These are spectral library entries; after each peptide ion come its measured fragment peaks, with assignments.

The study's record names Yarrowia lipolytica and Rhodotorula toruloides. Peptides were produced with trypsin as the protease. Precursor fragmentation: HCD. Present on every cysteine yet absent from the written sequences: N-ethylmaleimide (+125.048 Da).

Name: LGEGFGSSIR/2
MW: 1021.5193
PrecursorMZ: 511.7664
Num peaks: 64
110.070 3
120.080 10 Imm-F
129.101 1
136.075 2
141.065 2
143.117 9 a2
159.076 3 internal-GE-CO
171.112 36 b2
175.118 11 y1
177.101 2
178.314 4
187.070 14 internal-GE
213.160 2
215.138 3
243.133 1
244.092 11 internal-GEG
272.160 4 a3
273.158 2
288.134 2
288.202 5 y2
299.170 3
300.155 15 b3
315.672 1
316.127 4
324.676 3 y6-H2O^2+
333.682 6 y6^2+
357.177 7 b4
363.165 7
373.151 3
375.233 11 y3
391.160 4 internal-GEGF
398.232 3
402.200 3
408.703 8
412.258 2
417.709 3 y8-H2O^2+
426.713 4 y8^2+
437.214 2
446.219 7 y9-H2O^2+
455.224 3 y9^2+
458.238 4
459.224 3
462.265 14 y4
476.249 13 a5
483.311 9
486.235 4 b5-H2O
493.753 3
501.277 2 y5-H2O
502.271 2
502.761 22 precursor-H2O^2+
504.246 3 b5
519.288 84 y5
589.277 2
645.818 5
666.356 34 y6
705.373 1 y7-H2O
710.346 2
723.378 100 y7
723.529 2
834.409 4 y8-H2O
852.420 36 y8
891.434 6 y9-H2O
909.228 2
909.441 97 y9
Match probability: 0.99

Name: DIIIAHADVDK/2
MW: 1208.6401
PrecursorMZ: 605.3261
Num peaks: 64
110.071 6 Imm-H
120.080 8
129.102 10 y1-H2O
130.086 13 y1-NH3
147.112 26 y1
178.323 4
197.128 11
199.180 12 internal-II-CO
201.123 99 a2
209.103 7 internal-AH
214.155 10
215.138 9
227.175 7 internal-II
229.118 68 b2
242.150 5
244.166 5
246.181 6
262.139 13 y2
297.183 4
324.129 5 internal-HAD
342.202 62 b3
342.669 6 y6^2+
361.208 14 y3
378.188 13 y7^2+
395.169 5 internal-AHAD
413.238 4
434.730 29 y8^2+
455.287 14 b4
476.235 11 y4
491.272 53 y9^2+
494.237 8
508.252 5
526.320 5 b5
531.313 4
538.227 9
547.273 21 y5
547.814 7 y10^2+
573.273 25
595.802 26
607.319 6
609.262 8
663.382 5 b6
684.331 56 y6
722.347 9
737.357 5 y7-H2O
738.313 5
747.401 6
755.368 94 y7
779.386 5
804.385 6
821.358 4
835.436 4
849.447 9 b8
853.334 7
866.416 10
868.451 100 y8
921.382 4
922.408 8
948.511 8 b9
951.456 4
966.440 11
967.456 17
981.535 53 y9
1063.538 14 b10
Match probability: 0.99